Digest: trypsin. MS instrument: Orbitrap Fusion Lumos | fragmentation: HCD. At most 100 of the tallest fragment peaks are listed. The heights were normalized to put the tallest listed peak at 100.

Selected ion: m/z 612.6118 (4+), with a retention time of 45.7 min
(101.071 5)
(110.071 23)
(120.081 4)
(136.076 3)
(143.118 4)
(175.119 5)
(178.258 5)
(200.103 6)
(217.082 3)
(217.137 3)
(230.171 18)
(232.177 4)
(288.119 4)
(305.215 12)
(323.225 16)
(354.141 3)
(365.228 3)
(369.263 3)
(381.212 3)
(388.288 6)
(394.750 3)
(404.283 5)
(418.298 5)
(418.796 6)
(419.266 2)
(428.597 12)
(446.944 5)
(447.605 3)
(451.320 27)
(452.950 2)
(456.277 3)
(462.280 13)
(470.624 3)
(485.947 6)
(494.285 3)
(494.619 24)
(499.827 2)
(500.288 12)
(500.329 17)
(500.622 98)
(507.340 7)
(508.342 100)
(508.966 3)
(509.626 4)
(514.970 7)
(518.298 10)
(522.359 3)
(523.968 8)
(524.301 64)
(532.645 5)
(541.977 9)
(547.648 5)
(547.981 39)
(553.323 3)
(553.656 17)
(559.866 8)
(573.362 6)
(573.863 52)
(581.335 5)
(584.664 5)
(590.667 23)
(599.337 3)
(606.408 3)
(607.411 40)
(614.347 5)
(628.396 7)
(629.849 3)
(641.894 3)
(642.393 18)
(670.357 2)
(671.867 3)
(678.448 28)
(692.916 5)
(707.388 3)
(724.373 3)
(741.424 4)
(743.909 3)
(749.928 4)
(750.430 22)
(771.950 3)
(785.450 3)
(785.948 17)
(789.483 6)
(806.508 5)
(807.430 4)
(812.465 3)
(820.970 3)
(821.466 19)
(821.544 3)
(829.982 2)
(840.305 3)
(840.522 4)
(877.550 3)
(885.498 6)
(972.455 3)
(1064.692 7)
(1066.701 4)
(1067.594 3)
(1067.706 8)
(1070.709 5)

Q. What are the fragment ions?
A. {"451.32": "y1+ +K[TMTpro]", "508.34": "y2+ +G", "607.41": "y3+ +V", "678.45": "y4+ +A", "806.51": "y5+ +Q", "877.55": "y6+ +A", "369.26": "b1++ +[TMTpro]-K[TMTpro]", "418.80": "b2++ +V", "500.33": "b3++ +Y", "573.86": "b4++ +F", "642.39": "b5++ +H", "428.60": "b5+++", "692.92": "b6++ +T", "462.28": "b6+++", "750.43": "b7++ +D", "500.62": "b7+++", "785.95": "b8++ +A", "524.30": "b8+++", "821.47": "b9++ +A", "547.98": "b9+++", "885.50": "b10++ +Q", "590.67": "b10+++", "614.35": "b11+++ +A", "789.48": "y5-NH3+", "741.42": "b7-H2O++", "812.47": "b9-H2O++", "200.10": "internal AQ", "217.08": "internal TD", "288.12": "internal TDA", "354.14": "internal HTD", "101.07": "Q immonium", "110.07": "H immonium", "120.08": "F immonium", "136.08": "Y immonium", "305.22": "intact tag"}

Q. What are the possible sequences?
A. [TMTpro]-K[TMTpro]VYFHTDAAQAVGK[TMTpro] (99%)

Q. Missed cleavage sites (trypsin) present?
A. 1 skipped, after K1.

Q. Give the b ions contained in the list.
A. b1, b2, b3, b4, b5, b6, b7, b8, b9, b10 and b11.

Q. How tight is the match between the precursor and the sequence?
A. We calculate m/z 612.6111, so the error is +1.1 ppm.